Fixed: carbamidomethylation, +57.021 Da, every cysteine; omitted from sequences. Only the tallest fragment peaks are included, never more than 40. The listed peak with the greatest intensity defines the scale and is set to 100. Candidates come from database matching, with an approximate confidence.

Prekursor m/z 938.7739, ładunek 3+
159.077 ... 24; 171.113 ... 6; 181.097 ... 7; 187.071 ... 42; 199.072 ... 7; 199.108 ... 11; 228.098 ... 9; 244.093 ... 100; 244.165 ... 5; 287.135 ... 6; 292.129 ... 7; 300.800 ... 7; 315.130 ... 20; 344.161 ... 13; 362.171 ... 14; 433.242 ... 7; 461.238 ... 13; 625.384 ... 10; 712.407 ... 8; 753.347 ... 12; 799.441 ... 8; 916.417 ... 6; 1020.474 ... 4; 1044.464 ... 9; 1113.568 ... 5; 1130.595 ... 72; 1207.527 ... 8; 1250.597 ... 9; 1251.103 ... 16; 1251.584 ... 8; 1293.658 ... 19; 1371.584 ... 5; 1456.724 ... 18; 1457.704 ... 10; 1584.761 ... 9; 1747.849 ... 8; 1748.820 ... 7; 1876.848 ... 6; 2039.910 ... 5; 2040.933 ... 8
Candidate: DAGAPTYVYEYQYYPSFSSPQRPK
Assignment confidence: very high
Elemental formula: C131H180N30O40; Theoretical neutral mass: 2813.2973 Da; Bonds covered: 12 of 23; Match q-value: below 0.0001; Order taken from the database: D1-A2, P5-V8, Y9-E10, Y11-Q12, P15-F17, P20-R22, P23-K24
Peak labels: a2 = 159.077 | int. PT-CO = 171.113 | int. PT-H2O = 181.097 | b2 = 187.071 | int. PT = 199.108 | b3 = 244.093 | y2 = 244.165 | a4 = 287.135 | int. YQ = 292.129 | b4 = 315.130 | int. PTY-H2O = 344.161 | int. PTY = 362.171 | int. PTYV = 461.238 | y5 = 625.384 | y6 = 712.407 | int. PTYVYE = 753.347 | y7 = 799.441 | y16^2 = 1020.474 | y10-NH3 = 1113.568 | y10 = 1130.595 | y20^2 = 1250.597 | y20^2+i = 1251.103 | y11 = 1293.658 | y12 = 1456.724 | y14 = 1747.849

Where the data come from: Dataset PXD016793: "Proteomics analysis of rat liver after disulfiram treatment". Sample source (organism): Rattus norvegicus. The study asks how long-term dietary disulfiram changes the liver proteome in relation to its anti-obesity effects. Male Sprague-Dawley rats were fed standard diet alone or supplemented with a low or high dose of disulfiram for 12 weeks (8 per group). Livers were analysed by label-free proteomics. Digestion protease: trypsin. Data were collected with HCD fragmentation on Q Exactive.